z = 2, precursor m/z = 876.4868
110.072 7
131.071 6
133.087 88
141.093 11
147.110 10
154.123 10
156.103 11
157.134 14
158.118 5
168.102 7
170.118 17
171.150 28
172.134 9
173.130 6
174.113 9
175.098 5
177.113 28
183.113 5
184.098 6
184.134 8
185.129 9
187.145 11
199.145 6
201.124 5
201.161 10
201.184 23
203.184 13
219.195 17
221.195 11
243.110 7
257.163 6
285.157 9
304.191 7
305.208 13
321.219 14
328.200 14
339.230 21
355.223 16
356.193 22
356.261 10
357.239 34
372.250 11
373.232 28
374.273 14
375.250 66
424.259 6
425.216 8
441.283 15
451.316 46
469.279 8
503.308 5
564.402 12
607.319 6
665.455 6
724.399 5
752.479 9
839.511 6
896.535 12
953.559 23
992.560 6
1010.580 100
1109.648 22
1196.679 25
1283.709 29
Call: AIGGGLSSVGGGSSTIK[iTRAQ8plex] - 99%
Elemental formula: C67[13C]7H130N21[15N]O26
Theoretical neutral mass: 1750.9732 Da
Error: -8.1 ppm
Peak assignments: a(2) (157.134), b(2) (185.129), IGGG internal (285.157), a(5) (328.200), b(5) (356.193), a(6) (441.283), y(1) (451.316), b(6) (469.279), y(2) (564.402), y(3) (665.455), b(9)-H2O (724.399), y(4) (752.479), y(5) (839.511), y(6) (896.535), y(7) (953.559), y(8)-H2O (992.560), y(8) (1010.580), y(9) (1109.648), y(10) (1196.679), y(11) (1283.709)

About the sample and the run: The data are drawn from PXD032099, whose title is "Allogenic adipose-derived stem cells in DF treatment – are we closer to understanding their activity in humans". The sample was taken from Homo sapiens. A non-randomized clinical trial compared topical allogeneic adipose-derived stem cells in fibrin gel with fibrin gel alone for neuropathic diabetic foot ulcers. Wound scrapings from a subset of patients in each group were collected before (day 0) and one week after (day 7) application and profiled by iTRAQ proteomics to find proteins linked to healing. Sample details: material: wound scraping; clinical group: neuropathic diabetic foot ulcer. Cleavage enzyme: trypsin. Acquisition instrument: Q Exactive. The software merged each recognised isotope cluster into one peak at charge 1.